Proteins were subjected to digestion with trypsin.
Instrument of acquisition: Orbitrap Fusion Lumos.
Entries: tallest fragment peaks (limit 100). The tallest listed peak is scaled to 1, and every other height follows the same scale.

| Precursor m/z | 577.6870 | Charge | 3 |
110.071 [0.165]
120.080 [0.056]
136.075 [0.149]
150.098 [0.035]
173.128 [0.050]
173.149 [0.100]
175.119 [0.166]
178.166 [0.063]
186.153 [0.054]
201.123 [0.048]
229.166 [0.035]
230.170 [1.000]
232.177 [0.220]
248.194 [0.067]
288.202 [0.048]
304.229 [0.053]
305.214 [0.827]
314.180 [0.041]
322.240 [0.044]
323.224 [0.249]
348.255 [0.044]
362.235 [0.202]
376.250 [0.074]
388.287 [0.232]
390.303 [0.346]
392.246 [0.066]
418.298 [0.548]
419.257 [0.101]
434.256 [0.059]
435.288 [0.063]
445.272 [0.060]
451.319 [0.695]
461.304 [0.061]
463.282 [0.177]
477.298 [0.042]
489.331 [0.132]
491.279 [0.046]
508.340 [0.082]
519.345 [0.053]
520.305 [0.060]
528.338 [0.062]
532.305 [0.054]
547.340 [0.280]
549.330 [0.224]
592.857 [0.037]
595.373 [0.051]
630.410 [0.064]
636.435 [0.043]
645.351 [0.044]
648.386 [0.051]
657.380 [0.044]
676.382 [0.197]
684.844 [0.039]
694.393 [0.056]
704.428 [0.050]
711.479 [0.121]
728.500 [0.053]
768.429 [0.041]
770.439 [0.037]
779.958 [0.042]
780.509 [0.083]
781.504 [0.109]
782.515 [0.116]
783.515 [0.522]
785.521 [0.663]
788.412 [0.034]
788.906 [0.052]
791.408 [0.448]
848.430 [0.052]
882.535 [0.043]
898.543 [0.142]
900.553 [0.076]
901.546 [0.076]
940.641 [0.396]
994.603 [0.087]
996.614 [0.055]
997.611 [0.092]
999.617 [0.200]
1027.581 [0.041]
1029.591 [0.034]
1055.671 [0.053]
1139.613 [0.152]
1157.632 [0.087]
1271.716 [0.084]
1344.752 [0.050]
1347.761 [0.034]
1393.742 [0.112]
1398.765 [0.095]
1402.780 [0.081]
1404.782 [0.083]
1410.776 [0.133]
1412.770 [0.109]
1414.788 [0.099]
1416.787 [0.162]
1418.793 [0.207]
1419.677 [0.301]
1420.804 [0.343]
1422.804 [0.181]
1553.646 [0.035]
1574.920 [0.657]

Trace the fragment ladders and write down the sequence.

The neutral mass calculated from the precursor m/z 577.6870 and charge 3+ is 1730.039 Da.

y series, reading in from the C-terminus, initial value water plus a proton (19.018):
y1 451.319: +432.301 = K(+304.21)
y3 940.641: +489.322 = a gap that fits G + K(+304.21) (order open)
y4 1055.671: +115.030 = D
Delta mass, final y ion to intact peptide (MH+): 675.38 = an open gap

For the b series, read from the N-terminus and start from a proton (1.007):
b1 418.298: +417.291 = L/I with the terminal +304.21
b2 547.340: +129.042 = E
b3 676.382: +129.042 = E
b4 791.408: +115.026 = D
b5 848.430: +57.022 = G
Beyond the last b ion, up to the whole peptide (MH+, less water): 864.61 = maybe K(+304.21) + K(+304.21)

From b 848.430, y 451.319 and the neutral mass: 432.30 = K(+304.21)

The peptide matched here is [+304.2071]-IEEDGK[+304.2071]K[+304.2071]; its mass is calculated as 1730.040 Da. The ladders do not distinguish L from I.

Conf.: confident, 99%
Fragment assignments:
mz,ion
305.21,tag ion
451.32,y1
418.30,b1
791.41,b4
940.64,y3
390.30,a1
547.34,b2
676.38,b3
528.34,y4++
519.35,a2
1055.67,y4
848.43,b5
648.39,a3
657.38,y6++
592.86,y5++